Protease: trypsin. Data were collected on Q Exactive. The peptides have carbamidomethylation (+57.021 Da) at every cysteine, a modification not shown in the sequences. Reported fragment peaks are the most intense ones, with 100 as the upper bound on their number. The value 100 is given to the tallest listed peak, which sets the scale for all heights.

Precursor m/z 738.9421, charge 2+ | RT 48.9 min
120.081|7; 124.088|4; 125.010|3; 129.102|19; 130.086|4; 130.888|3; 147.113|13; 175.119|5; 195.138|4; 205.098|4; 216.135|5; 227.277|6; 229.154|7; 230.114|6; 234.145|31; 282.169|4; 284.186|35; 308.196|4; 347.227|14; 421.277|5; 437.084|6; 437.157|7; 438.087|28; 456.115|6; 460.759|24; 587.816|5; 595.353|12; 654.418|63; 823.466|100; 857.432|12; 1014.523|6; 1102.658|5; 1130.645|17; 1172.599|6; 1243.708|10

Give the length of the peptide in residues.
The peptide has 13 residues.

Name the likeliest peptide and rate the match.
RLPLDIDPPIISK
Confidence in the match: 0.99

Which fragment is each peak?
y1 = 147.11, y2 = 234.15, y3 = 347.23, y6 = 654.42, b5 = 595.35, b7 = 823.47, b8^2 = 460.76, b10 = 1130.65, y1-H2O = 129.10, y1-NH3 = 130.09, y2-H2O = 216.14, a10 = 1102.66, PPI internal = 308.20, PPII internal = 421.28

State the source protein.
Efflux transporter, AcrB/AcrD/AcrF family, inner membrane component (MXAN_3903, Q1D5J0), residues 118 to 130.

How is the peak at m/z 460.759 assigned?
Peak at m/z 460.759, assigned b8^2: the first 8 residues (RLPLDIDP), charge 2+.

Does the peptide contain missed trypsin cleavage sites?
Yes, 1; the enzyme did not cut after R1.